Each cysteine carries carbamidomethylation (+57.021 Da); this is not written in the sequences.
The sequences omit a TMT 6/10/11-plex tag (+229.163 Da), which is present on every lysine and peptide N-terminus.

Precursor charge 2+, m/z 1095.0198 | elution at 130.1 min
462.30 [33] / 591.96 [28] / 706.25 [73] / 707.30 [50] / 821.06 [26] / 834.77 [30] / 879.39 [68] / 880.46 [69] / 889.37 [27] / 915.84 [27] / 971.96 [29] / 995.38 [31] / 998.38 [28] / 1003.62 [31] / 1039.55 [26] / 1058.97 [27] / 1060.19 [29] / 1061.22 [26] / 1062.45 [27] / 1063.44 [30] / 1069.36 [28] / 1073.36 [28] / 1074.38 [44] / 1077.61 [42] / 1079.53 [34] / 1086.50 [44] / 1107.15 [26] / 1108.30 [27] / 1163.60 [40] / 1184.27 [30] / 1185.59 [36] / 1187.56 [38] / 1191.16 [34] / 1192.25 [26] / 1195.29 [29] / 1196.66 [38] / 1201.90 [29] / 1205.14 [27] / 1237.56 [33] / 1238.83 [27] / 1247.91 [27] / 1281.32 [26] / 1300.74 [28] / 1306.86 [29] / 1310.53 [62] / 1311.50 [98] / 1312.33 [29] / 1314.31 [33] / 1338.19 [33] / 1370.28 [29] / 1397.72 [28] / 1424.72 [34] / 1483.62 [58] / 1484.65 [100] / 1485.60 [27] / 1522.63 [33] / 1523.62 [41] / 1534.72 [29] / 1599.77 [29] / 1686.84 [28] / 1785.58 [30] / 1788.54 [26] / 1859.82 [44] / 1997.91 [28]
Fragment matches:
y7	879.39
y12	1483.62
b2	462.30
b4	706.25
b9	1310.53
b11	1522.63
Candidates, best first:
1. TMEDSCELDLVYVTER [90%]
Mods: only the fixed ones
Chemical formula: C89[13C]4H150N21[15N]O34S2
Mass error: +0.9 ppm
Explained intensity: 14%
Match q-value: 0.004
Precursor neutral mass: 2188.025 Da

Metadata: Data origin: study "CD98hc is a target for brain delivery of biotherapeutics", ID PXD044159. The specimen is from Homo sapiens. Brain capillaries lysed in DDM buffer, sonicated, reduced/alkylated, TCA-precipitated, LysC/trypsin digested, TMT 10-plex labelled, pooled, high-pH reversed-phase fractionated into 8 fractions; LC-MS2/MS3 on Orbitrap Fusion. Cleavage enzyme: trypsin. Spectra from Orbitrap Fusion, fragmentation method CID. The fragment scans are low resolution (about ±0.5 m/z).